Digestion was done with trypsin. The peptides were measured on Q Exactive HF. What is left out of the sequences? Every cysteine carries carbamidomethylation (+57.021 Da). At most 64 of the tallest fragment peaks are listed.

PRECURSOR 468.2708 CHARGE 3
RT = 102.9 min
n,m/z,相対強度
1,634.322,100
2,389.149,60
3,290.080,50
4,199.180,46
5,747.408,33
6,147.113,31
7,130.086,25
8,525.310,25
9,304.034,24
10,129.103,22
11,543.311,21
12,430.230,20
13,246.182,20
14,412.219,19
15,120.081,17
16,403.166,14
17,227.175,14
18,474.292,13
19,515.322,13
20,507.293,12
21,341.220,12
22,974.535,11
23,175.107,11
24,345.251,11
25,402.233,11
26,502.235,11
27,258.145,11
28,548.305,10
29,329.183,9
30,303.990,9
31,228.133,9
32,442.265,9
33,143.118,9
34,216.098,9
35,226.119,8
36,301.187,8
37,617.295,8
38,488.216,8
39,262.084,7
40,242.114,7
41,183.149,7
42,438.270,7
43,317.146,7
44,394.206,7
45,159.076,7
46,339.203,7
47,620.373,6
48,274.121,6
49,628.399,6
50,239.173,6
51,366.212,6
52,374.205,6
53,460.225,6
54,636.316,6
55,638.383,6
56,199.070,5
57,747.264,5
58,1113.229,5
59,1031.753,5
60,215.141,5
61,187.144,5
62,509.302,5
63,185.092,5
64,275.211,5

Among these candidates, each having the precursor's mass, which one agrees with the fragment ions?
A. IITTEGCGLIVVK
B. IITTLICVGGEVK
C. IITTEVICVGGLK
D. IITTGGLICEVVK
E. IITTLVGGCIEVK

IITTGGLICEVVK, candidate D. Tally of matched b and y ions: 5 for A, 4 for B, 3 for C, 10 for D and 4 for E.

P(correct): 99%
Assignments: y1 147.113; y2 246.182; y3 345.251; y4 474.292; y5 634.322; y6 747.408; y6++ 374.205; y9 974.535; b2 227.175; b6 543.311; y1-H2O 129.103; y1-NH3 130.086; y5-NH3 617.295; b7-H2O 638.383; a2 199.180; a6 515.322; int(TG) 159.076; int(IT-CO) 187.144; int(IT) 215.141; int(TGG) 216.098; int(GGL) 228.133; int(CE-CO) 262.084; int(IC) 274.121; int(CE) 290.080; int(TTGG) 317.146; int(TGGL) 329.183; int(GGLI) 341.220; int(CEV) 389.149; int(ICE) 403.166; int(CEVV) 488.216; int(ICEV) 502.235